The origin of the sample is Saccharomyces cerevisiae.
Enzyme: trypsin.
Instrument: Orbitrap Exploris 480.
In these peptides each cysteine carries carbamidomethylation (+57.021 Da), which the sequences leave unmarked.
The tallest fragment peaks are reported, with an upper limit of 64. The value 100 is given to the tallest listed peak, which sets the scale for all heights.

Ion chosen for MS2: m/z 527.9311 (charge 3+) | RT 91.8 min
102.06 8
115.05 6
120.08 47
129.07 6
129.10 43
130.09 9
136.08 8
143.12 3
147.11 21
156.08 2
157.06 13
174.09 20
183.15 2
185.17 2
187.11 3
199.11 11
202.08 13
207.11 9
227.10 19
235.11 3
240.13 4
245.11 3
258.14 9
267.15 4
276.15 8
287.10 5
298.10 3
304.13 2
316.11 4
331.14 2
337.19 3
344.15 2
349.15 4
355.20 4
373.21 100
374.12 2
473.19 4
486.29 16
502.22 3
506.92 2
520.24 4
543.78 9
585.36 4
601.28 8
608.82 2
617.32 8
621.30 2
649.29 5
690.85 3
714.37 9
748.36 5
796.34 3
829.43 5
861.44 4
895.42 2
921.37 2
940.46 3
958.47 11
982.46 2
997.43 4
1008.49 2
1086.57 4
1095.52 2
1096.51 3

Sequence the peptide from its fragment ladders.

The neutral mass calculated from the precursor m/z 527.9311 and charge 3+ is 1580.771 Da.

Reading from the C-terminal end, the y series starts at water plus a proton (19.018):
y1 147.11: +128.09 = K
y2 276.15: +129.04 = E
y3 373.21: +97.06 = P
y4 486.29: +113.08 = L/I
y5 585.36: +99.07 = V
y7 829.43: +244.07 = a gap that may be D + E, or M(+15.99) + P (this step gives no order)
y8 958.47: +129.04 = E
y9 1086.57: +128.10 = K
Last y ion to MH+: 495.21 = unidentified residues

The b series is read from the N-terminus and starts from a proton (1.007):
b2 202.08: +201.07 = a gap that may be N + S (this step gives no order)
b3 349.15: +147.07 = F
b? 997.43: +648.28 = unidentified residues

From b 349.15, y 1086.57 and the neutral mass: 147.07 = F

Result: {201.07}FFKE{244.07}VLPEK, incomplete where a mass is shown. Read L as L or I.

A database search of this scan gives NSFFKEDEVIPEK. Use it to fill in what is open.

201.07: NS, 201.075 by calculation
244.07: DE, 244.070 by calculation
The peptide's calculated mass is 1580.772 Da.

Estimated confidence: very high
Identified fragments: 147.11 is y1, 276.15 is y2, 373.21 is y3, 187.11 is y3^2+, 486.29 is y4, 585.36 is y5, 829.43 is y7, 958.47 is y8, 1086.57 is y9, 543.78 is y9^2+, 617.32 is y10^2+, 690.85 is y11^2+, 202.08 is b2, 349.15 is b3, 997.43 is b8, 129.10 is y1-H2O, 130.09 is y1-NH3, 258.14 is y2-H2O, 355.20 is y3-H2O, 940.46 is y8-H2O, 331.14 is b3-H2O, 174.09 is a2, 199.11 is PE-CO internal, 207.11 is SF-CO internal, 227.10 is PE internal, 235.11 is SF internal, 344.15 is DEV internal, 374.12 is EDE internal, 473.19 is EDEV internal, 502.22 is KEDE internal, 520.24 is FKED internal, 102.06 is imm E, 120.08 is imm F